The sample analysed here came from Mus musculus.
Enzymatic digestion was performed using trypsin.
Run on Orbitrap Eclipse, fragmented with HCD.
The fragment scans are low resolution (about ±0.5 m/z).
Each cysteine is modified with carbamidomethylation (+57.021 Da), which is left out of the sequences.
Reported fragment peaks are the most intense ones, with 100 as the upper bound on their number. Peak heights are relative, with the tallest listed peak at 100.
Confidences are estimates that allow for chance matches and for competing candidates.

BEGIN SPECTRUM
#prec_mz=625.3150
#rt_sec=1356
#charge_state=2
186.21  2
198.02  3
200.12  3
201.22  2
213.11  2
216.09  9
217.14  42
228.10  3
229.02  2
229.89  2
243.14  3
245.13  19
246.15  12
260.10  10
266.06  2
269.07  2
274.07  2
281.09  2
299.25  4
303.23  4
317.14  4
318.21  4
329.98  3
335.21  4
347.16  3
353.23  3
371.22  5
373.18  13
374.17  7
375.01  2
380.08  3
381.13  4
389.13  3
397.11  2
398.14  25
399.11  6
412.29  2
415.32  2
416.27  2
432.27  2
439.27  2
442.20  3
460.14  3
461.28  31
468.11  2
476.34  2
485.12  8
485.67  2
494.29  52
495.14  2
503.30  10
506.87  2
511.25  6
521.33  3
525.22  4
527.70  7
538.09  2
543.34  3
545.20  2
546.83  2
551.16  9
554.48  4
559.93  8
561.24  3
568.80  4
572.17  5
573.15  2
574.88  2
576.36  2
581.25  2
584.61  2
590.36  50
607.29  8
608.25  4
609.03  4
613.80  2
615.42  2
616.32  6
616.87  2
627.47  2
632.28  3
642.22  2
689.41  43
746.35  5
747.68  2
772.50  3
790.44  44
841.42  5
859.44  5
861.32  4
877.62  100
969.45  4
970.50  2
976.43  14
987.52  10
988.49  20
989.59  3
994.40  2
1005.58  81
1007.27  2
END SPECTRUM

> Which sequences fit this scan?
  LMQSTVESAQR, 0.99

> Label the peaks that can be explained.
217.14 a2, 245.13 b2, 303.23 y2, 373.18 b3, 442.20 b4-H2O, 461.28 y4, 494.29 y9-H2O^2, 503.30 y9^2, 543.34 b5-H2O, 559.93 y10-H2O^2, 561.24 b5, 590.36 y5, 689.41 y6, 790.44 y7, 877.62 y8, 987.52 y9-H2O, 988.49 y9-NH3, 989.59 y9-NH3 iso1, 1005.58 y9

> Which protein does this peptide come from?
C-1-tetrahydrofolate synthase, cytoplasmic (Mthfd1, Q922D8), residues 283 to 293.

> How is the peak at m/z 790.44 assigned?
Ion: y7. m/z: 790.44. Corresponds to the last 7 residues (TVESAQR), charge 1+.

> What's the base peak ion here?
m/z 877.62 is assigned as y8, that is, the last 8 residues (STVESAQR), charge 1+.

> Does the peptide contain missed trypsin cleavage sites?
Zero.